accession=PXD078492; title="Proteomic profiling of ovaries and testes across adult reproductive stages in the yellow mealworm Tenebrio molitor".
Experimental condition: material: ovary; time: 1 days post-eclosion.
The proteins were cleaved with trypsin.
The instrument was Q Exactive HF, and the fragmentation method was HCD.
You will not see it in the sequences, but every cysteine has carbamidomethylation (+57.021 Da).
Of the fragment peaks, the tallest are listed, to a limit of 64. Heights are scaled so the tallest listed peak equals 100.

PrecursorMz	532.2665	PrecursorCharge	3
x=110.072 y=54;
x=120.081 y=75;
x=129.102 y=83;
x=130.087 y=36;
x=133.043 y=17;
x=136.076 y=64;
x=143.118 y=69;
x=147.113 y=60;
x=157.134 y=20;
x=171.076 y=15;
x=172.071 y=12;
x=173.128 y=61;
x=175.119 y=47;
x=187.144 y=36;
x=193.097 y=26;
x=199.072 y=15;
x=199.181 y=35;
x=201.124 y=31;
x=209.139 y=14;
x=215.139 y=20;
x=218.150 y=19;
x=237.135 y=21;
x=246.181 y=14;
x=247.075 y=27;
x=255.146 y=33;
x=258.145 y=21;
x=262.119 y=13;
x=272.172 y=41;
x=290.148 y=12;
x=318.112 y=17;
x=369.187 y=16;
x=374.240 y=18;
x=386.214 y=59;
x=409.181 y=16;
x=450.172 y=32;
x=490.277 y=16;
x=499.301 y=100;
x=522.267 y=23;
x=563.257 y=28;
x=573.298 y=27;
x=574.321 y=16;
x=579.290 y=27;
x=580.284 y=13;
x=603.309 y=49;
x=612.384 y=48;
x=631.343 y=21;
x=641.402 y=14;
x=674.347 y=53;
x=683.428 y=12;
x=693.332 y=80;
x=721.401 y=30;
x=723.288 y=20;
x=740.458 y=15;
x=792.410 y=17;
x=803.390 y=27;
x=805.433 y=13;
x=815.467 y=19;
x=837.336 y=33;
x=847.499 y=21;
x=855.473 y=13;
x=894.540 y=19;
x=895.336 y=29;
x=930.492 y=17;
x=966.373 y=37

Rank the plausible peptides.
{"HVGDLGNVEAGGDGVAK": 0.99}

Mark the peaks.
147.11 [y1], 218.15 [y2], 374.24 [y4], 603.31 [y7], 674.35 [y8], 803.39 [y9], 237.14 [b2], 409.18 [b4], 522.27 [b5], 579.29 [b6], 290.15 [b6^2], 693.33 [b7], 129.10 [y1-H2O], 130.09 [y1-NH3], 201.12 [y2-NH3], 209.14 [a2], 110.07 [H immonium]

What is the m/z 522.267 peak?
Assignment for m/z 522.267: b5, i.e. the first 5 residues (HVGDL), charge 1+.

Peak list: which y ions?
y1, y2, y4, y7, y8 and y9.

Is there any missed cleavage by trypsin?
No missed sites.